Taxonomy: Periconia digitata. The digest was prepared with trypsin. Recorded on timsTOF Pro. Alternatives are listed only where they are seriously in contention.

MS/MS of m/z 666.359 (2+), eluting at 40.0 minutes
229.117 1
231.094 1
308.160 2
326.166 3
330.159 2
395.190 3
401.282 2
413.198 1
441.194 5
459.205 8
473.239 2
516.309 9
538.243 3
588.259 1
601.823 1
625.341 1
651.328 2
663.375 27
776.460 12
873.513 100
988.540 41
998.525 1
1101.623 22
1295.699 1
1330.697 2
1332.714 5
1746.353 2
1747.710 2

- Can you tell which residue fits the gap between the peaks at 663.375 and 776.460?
  A gap of 113.085 fits leucine or isoleucine (L/I), residue mass 113.084.

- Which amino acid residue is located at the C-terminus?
  R (arginine).

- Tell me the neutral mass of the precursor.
  1330.703 Da, from (m/z − 1.00728) × 2.

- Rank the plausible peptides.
  ETLDPLFDILR, secure

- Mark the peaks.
  229.12: LD internal
231.09: b2
326.17: b3-H2O
401.28: y3
441.19: b4-H2O
459.21: b4
473.24: DPLF internal
516.31: y4
538.24: b5-H2O
651.33: b6-H2O
663.38: y5
776.46: y6
873.51: y7
988.54: y8
1101.62: y9